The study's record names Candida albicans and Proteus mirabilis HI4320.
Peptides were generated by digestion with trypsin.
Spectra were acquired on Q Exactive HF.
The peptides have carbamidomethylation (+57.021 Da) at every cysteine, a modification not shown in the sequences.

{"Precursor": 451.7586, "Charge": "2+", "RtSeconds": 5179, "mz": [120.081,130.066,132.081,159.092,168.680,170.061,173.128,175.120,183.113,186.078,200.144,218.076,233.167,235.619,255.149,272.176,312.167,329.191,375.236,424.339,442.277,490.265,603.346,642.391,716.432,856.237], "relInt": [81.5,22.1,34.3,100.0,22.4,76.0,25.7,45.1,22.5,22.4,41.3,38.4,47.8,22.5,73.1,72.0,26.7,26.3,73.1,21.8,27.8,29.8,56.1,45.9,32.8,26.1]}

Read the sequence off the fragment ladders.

The precursor at m/z 451.7586 with charge 2+ has a neutral mass of 901.503 Da.

y ladder as read from the C-terminus, with water plus a proton (19.018) as the base:
y1 175.120: +156.102 = R
y3 375.236: +200.116 = possibly L/I + S, or T + V (order not shown)
y4 490.265: +115.029 = D
y5 603.346: +113.081 = L/I
y6 716.432: +113.086 = L/I
Gap from the last y ion to MH+: 186.08 = W

That gives WLLD[200.116]R; these steps do not settle the rest. Each L may be isoleucine.

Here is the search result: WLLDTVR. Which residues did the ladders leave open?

The gap of 200.116 is TV, calculated 200.116.
Its calculated mass is 901.502 Da, and the precursor gives 901.503.

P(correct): 99%
Ions assigned:
- 159.092: imm. W
- 175.120: y1
- 272.176: a2
- 375.236: y3
- 490.265: y4
- 603.346: y5
- 716.432: y6